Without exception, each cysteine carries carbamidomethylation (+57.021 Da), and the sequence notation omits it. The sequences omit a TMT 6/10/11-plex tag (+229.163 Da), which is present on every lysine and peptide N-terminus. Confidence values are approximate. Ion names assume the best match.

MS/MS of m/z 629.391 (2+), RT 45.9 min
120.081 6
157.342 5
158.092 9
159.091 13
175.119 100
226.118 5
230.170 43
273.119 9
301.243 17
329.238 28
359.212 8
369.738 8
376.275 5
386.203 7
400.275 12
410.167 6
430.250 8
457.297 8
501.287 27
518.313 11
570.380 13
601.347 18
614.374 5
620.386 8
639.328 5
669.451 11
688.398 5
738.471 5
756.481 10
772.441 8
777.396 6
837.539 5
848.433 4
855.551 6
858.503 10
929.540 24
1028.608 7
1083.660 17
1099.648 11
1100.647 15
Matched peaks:
175.119 y1+
688.398 y6+
858.503 y8+
929.540 y9+
329.238 b1+
400.275 b2+
457.297 b3+
570.380 b4+
669.451 b5+
756.481 b6+
855.551 b7+
1083.660 b9+
158.092 y1-NH3+
273.119 y2-NH3+
386.203 y3-NH3+
738.471 b6-H2O+
837.539 b7-H2O+
301.243 a1+
620.386 p-H2O++
230.170 cleaved tag
Sequence: VAGIVSVLDR
Match probability: 99%
Mods: only the fixed ones
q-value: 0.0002
Source protein: Orotate phosphoribosyltransferase (pyrE, A0A6P1ZJH1)
Protein positions: 161-170

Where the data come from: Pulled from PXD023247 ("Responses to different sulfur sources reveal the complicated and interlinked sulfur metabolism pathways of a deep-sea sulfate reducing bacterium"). The sample comes from Oceanidesulfovibrio marinus. Conditions of this sample: run type: fraction series; strain: CS1; material: cells. Proteins were cut into peptides with trypsin. Spectra from Q Exactive Plus, fragmentation method HCD.